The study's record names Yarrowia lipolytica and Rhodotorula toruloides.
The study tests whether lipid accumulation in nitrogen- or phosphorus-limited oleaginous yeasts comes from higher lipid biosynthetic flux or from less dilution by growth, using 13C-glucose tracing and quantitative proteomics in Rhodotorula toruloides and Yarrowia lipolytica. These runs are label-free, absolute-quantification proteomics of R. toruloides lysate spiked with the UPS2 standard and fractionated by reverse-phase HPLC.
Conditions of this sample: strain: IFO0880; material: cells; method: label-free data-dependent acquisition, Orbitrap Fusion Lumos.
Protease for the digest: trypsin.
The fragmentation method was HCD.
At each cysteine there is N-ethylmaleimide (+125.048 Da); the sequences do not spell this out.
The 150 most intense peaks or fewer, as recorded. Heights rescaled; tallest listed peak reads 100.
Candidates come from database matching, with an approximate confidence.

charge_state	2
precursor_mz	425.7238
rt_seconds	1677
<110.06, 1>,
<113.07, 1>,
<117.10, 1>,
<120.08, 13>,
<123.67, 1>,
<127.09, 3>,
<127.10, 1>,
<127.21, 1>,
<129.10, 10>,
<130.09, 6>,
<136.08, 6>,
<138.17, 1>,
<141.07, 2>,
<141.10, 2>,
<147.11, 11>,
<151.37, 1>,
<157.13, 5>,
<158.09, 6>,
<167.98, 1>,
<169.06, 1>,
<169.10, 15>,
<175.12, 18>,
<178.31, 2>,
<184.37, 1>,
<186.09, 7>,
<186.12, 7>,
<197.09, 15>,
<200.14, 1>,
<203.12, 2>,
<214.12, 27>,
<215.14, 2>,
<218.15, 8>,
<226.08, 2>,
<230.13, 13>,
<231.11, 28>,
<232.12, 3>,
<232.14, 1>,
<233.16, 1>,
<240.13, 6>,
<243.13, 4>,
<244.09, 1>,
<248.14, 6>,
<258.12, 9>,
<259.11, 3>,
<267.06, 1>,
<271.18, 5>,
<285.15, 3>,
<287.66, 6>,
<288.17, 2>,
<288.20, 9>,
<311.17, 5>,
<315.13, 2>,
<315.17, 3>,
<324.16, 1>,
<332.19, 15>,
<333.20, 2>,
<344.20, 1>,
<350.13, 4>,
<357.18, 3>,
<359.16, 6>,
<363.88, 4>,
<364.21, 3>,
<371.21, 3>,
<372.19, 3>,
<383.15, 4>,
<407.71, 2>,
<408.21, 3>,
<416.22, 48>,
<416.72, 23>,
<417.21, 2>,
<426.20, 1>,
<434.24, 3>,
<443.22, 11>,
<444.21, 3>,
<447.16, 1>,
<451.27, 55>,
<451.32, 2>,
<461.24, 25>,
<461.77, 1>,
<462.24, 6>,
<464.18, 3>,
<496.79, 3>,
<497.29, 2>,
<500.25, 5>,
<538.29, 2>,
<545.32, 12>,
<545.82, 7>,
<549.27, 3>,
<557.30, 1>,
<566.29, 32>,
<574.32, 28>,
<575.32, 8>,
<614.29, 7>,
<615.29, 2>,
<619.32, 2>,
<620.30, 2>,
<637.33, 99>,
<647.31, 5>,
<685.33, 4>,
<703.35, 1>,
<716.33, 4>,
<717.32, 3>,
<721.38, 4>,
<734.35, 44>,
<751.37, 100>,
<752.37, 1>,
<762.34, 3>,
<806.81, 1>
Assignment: VNADYIR
P(correct): 99%
Mass error: -1.7 ppm | Matched intensity: 50% | Bond coverage: 6 of 6 | Residues whose order the peaks leave open: none
Assignments:
- Imm-Y, 136.08
- y1-NH3, 158.09
- y1, 175.12
- internal NA, 186.09
- a2, 186.12
- b2-NH3, 197.09
- b2, 214.12
- y2-NH3, 271.18
- b3, 285.15
- y2, 288.20
- internal ADY, 350.13
- b4-NH3, 383.15
- precursor-NH3++, 417.21
- y3-NH3, 434.24
- y3, 451.27
- internal NADY, 464.18
- y4-NH3, 549.27
- y4, 566.29
- y5-H2O, 619.32
- y5-NH3, 620.30
- y5, 637.33
- y6-NH3, 734.35
- y6, 751.37
- y6 isotope, 752.37